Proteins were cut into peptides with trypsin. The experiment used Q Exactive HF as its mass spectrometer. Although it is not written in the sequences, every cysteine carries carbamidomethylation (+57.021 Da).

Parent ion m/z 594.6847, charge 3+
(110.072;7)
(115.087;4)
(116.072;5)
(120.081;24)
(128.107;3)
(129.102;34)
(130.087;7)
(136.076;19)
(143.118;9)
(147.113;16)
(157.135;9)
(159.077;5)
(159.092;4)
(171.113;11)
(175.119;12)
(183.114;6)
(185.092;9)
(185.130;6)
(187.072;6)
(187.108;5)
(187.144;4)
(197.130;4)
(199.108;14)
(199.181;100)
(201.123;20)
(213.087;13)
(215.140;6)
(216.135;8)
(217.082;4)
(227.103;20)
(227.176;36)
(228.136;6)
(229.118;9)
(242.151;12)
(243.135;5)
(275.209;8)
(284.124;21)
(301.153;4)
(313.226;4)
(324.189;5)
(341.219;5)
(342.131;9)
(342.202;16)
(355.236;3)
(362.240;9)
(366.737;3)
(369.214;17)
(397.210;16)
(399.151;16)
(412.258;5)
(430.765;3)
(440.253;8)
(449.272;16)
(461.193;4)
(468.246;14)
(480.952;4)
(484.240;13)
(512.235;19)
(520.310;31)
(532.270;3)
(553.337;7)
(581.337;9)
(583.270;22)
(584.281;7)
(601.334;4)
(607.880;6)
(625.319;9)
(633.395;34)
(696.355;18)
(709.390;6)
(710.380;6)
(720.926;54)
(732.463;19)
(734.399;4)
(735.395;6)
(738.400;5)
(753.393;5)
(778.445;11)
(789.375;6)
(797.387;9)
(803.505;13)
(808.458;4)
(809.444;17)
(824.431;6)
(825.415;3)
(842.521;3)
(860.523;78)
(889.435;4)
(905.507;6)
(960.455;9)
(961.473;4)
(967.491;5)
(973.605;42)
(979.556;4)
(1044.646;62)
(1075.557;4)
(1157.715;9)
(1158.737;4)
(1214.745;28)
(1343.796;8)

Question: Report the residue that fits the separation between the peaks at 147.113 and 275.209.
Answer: Delta = 128.096; match: lysine (K) (residue mass 128.095).

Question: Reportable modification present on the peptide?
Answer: No, there is none to report.

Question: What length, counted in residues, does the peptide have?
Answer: It has 18 residues.

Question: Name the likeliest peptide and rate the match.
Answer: ILDPEGLALGAVIASSKK 99%

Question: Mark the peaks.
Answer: y1 (147.113) | y2 (275.209) | y3 (362.240) | y4 (449.272) | y5 (520.310) | y6 (633.395) | y7 (732.463) | y7 2+ (366.737) | y8 (803.505) | y9 (860.523) | y9 2+ (430.765) | y10 (973.605) | y11 (1044.646) | y12 (1157.715) | y13 (1214.745) | y13 2+ (607.880) | y14 (1343.796) | y15 2+ (720.926) | y15 3+ (480.952) | y16 2+ (778.445) | b2 (227.176) | b3 (342.202) | b6 (625.319) | b7 (738.400) | b8 (809.444) | b10 (979.556) | y1-H2O (129.102) | y1-NH3 (130.087) | y4-H2O 2+ (216.135) | y9-H2O (842.521) | b3-H2O (324.189) | a2 (199.181) | internal GL-CO (143.118) | internal LA-CO (157.135) | internal AS (159.077) | internal GL (171.113) | internal DP-CO (185.092) | internal LA (185.130) | internal EG (187.072) | internal PE-CO (199.108) | internal LD-CO (201.123) | internal DP (213.087) | internal PE (227.103) | internal GAV (228.136) | internal LD (229.118) | internal GLA (242.151) | internal PEG (284.124) | internal LGAV (341.219) | internal DPE (342.131) | internal GLAL (355.236) | internal PEGL (397.210) | internal DPEG (399.151) | internal PEGLA (468.246)